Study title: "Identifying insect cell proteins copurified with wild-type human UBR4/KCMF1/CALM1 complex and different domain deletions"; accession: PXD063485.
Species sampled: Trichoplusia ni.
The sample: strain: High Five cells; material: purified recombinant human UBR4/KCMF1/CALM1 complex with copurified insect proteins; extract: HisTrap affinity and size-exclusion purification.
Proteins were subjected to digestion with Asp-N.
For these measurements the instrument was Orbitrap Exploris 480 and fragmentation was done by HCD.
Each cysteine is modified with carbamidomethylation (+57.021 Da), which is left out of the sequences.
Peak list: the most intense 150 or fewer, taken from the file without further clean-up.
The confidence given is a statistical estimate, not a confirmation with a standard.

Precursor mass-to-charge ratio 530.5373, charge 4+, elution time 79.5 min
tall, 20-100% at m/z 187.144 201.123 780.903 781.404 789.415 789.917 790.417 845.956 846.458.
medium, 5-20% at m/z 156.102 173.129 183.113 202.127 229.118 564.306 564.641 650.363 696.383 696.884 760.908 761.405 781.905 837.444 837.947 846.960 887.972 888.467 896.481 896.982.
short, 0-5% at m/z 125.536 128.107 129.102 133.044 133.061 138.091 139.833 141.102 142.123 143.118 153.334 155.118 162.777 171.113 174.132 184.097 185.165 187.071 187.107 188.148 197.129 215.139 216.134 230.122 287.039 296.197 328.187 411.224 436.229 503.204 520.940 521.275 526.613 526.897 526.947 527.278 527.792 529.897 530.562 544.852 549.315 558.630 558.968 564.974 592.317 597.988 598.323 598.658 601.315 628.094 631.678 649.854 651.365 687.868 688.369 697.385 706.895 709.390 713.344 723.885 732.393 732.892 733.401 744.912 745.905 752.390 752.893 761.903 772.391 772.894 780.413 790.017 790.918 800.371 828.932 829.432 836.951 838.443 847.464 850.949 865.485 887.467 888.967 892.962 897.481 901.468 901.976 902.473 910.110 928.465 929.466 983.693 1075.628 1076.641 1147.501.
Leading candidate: DIVTIGECRPLSKTIRFN (0.99)
Elemental formula: C92H155N27O28S
Calculated monoisotopic mass: 2118.1256 Da
Mass error: -2.6 ppm
Protein match: Small ribosomal subunit protein uS17 (LOC113499276, A0A7E5W4F0)
Location: 122-139
Organism: Trichoplusia ni
Observed mass: 2118.120 Da
Cleavage: one end was not made by the enzyme
Identified fragments: 133.061 -> y1; 436.229 -> y3; 549.315 -> y4; 650.363 -> y5; 865.485 -> y7; 1075.628 -> y9; 696.383 -> y11²⁺; 760.908 -> y12²⁺; 789.415 -> y13²⁺; 526.613 -> y13³⁺; 845.956 -> y14²⁺; 564.306 -> y14³⁺; 896.481 -> y15²⁺; 597.988 -> y15³⁺; 229.118 -> b2; 328.187 -> b3; 687.868 -> y11-NH3²⁺; 752.390 -> y12-NH3²⁺; 780.413 -> y13-H2O²⁺; 780.903 -> y13-NH3²⁺; 836.951 -> y14-H2O²⁺; 837.444 -> y14-NH3²⁺; 887.972 -> y15-NH3²⁺; 411.224 -> b4-H2O; 201.123 -> a2; 143.118 -> internal IG-CO; 171.113 -> internal IG; 187.071 -> internal GE; 187.144 -> internal TI-CO; 197.129 -> internal TI-H2O; 215.139 -> internal TI; 216.134 -> internal SK; 503.204 -> internal GECR; 527.278 -> internal CRPL; 133.044 -> Imm-C(cam); 188.148 -> internal TI-CO+i; 202.127 -> a2+i; 230.122 -> b2+i; 526.947 -> y13³⁺+i; 564.641 -> y14³⁺+i; 564.974 -> y14³⁺+2i; 598.323 -> y15³⁺+i; 598.658 -> y15³⁺+2i; 651.365 -> y5+i; 688.369 -> y11-NH3²⁺+i; 696.884 -> y11²⁺+i; 697.385 -> y11²⁺+2i; 752.893 -> y12-NH3²⁺+i; 761.405 -> y12²⁺+i; 761.903 -> y12²⁺+2i; 781.404 -> y13-NH3²⁺+i; 781.905 -> y13-NH3²⁺+2i; 789.917 -> y13²⁺+i; 790.417 -> y13²⁺+2i; 790.918 -> y13²⁺+3i; 837.947 -> y14-NH3²⁺+i; 838.443 -> y14-NH3²⁺+2i; 846.458 -> y14²⁺+i; 846.960 -> y14²⁺+2i; 847.464 -> y14²⁺+3i; 888.467 -> y15-NH3²⁺+i; 888.967 -> y15-NH3²⁺+2i; 896.982 -> y15²⁺+i; 897.481 -> y15²⁺+2i